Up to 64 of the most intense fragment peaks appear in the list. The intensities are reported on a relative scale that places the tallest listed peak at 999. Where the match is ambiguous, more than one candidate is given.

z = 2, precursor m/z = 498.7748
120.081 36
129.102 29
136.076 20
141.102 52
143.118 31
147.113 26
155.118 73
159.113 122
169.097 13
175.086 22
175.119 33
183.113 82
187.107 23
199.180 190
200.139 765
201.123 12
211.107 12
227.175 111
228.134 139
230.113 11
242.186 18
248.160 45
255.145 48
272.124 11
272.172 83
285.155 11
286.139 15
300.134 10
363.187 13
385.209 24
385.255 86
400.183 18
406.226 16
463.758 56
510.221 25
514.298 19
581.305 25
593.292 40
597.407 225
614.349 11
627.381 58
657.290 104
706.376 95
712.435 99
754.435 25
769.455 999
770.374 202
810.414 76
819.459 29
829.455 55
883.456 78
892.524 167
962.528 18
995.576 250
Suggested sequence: ILIFM[Oxidation]DTK, probability 0.99
Modifications: oxidation on M5
Monoisotopic mass: 995.5362 Da
Precursor mass error: -1.1 ppm
Explained intensity: 21%
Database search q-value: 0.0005
Precursor neutral mass: 995.535 Da
Order not fixed by the main ion series: none
Assigned peaks:
  120.081 F immonium
  129.102 y1-H2O
  147.113 y1
  199.180 a2
  227.175 b2
  248.160 y2
  363.187 y3
  510.221 y4
  593.292 y5-CH4SO
  657.290 y5
  706.376 y6-CH4SO
  770.374 y6
  819.459 y7-CH4SO
  883.456 y7

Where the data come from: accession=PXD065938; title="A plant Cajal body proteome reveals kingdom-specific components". Source species: Nicotiana benthamiana. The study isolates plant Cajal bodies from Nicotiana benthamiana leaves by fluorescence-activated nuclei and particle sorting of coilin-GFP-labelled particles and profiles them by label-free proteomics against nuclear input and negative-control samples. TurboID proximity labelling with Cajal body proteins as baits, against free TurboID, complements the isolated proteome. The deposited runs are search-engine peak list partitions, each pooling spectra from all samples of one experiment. Experimental condition: material: leaf nuclear fractions and isolated Cajal bodies; extract: fluorescence-activated sorted nuclei and particles, crosslink reversed; method: label-free, Orbitrap Exploris 480, top20 HCD; pooled peak list. Protease: trypsin. Fragments with a clear isotope pattern were recalculated as singly charged ions.